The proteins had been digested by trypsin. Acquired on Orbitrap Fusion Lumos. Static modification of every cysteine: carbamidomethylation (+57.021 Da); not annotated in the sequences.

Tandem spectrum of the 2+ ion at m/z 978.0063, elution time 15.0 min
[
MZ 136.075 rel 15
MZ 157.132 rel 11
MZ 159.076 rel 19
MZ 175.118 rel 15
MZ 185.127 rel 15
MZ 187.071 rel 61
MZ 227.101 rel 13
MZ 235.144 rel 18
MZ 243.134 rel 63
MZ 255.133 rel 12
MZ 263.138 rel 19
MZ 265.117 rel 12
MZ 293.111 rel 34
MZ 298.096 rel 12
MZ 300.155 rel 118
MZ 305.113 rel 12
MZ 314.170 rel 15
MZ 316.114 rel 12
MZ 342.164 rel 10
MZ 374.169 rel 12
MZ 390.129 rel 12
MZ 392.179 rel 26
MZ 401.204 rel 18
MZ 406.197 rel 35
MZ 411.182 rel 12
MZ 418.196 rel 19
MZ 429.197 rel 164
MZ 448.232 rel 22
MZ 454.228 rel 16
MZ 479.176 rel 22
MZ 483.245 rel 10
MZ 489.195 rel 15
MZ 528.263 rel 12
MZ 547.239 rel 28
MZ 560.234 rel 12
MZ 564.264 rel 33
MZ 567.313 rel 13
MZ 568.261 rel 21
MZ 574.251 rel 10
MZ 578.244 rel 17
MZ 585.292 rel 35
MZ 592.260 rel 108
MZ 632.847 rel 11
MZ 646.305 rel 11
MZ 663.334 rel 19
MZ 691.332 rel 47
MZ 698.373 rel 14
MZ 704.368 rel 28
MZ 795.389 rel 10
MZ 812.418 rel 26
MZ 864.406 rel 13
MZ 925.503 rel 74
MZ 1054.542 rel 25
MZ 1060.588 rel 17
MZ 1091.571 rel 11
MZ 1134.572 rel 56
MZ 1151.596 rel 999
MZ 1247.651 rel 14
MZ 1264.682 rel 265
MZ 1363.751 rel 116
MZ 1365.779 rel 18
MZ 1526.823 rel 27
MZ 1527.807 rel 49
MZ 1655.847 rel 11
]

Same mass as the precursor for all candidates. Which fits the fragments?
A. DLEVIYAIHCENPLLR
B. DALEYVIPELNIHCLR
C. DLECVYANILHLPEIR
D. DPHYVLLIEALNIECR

B, i.e. DALEYVIPELNIHCLR.

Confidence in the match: 99%
Fragment ions: 175.12 (y1); 448.23 (y3); 585.29 (y4); 698.37 (y5); 812.42 (y6); 925.50 (y7); 1054.54 (y8); 1151.60 (y9); 1264.68 (y10); 632.85 (y10++); 1363.75 (y11); 1526.82 (y12); 1655.85 (y13); 187.07 (b2); 300.16 (b3); 429.20 (b4); 592.26 (b5); 691.33 (b6); 568.26 (y4-NH3); 795.39 (y6-NH3); 1134.57 (y9-NH3); 1247.65 (y10-NH3); 411.18 (b4-H2O); 574.25 (b5-H2O); 159.08 (a2); 401.20 (a4); 564.26 (a5); 663.33 (a6); 157.13 (internal AL-CO); 185.13 (internal AL); 227.10 (internal PE); 235.14 (internal YV-CO); 243.13 (internal LE); 263.14 (internal YV); 265.12 (internal EY-CO); 293.11 (internal EY); 298.10 (internal HC); 314.17 (internal ALE); 374.17 (internal EYV-H2O); 392.18 (internal EYV); 406.20 (internal LEY); 454.23 (internal PELN); 567.31 (internal PELNI); 704.37 (internal PELNIH); 136.08 (imm. Y)